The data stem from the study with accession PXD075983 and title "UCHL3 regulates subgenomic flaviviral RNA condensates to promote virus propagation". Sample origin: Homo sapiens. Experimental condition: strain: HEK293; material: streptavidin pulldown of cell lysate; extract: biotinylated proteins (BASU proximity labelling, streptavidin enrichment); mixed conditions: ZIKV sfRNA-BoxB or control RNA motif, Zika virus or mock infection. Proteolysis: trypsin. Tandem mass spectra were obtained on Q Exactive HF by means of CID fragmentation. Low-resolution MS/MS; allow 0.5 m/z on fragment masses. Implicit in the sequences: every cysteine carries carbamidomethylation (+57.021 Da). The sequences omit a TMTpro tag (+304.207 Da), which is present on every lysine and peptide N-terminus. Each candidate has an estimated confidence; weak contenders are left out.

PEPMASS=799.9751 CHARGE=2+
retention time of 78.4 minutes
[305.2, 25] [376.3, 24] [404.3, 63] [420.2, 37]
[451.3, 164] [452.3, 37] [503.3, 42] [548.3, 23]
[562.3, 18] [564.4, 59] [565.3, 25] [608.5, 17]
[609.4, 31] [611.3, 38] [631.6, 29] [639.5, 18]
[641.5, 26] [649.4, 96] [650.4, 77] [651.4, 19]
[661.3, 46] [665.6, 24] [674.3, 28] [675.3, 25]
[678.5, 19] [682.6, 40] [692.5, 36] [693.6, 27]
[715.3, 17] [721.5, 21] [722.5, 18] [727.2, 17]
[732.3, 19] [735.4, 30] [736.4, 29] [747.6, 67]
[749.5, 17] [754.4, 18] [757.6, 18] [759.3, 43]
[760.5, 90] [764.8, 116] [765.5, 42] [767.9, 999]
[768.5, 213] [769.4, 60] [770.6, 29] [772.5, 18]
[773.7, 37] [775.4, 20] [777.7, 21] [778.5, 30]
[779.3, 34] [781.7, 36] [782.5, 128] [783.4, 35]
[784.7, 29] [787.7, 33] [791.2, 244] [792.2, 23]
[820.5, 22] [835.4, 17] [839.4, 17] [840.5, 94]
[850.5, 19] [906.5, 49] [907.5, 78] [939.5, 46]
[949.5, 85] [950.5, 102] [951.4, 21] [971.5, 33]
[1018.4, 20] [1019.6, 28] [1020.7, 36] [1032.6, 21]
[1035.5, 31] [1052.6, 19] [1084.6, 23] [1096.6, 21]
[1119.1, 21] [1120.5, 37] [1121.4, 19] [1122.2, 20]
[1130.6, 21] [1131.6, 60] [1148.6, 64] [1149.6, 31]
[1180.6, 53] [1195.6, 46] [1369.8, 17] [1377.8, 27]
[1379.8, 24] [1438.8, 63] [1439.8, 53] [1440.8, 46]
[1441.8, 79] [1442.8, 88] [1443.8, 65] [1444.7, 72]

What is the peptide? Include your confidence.
1. VVM(+15.99)EQQLK - confident

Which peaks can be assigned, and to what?
376.3 [a1] | 404.3 [b1] | 451.3 [y1] | 452.3 [y1+i] | 503.3 [b2] | 564.4 [y2] | 565.3 [y2+i] | 650.4 [b3] | 651.4 [b3+i] | 692.5 [y3] | 779.3 [b4] | 791.2 [precursor-H2O²⁺] | 820.5 [y4] | 907.5 [b5] | 949.5 [y5] | 1035.5 [b6] | 1096.6 [y6] | 1130.6 [b7-H2O] | 1131.6 [b7-NH3] | 1148.6 [b7] | 1149.6 [b7+i] | 1195.6 [y7]

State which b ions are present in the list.
b1, b2, b3, b4, b5, b6 and b7.

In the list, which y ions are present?
y1, y2, y3, y4, y5, y6 and y7.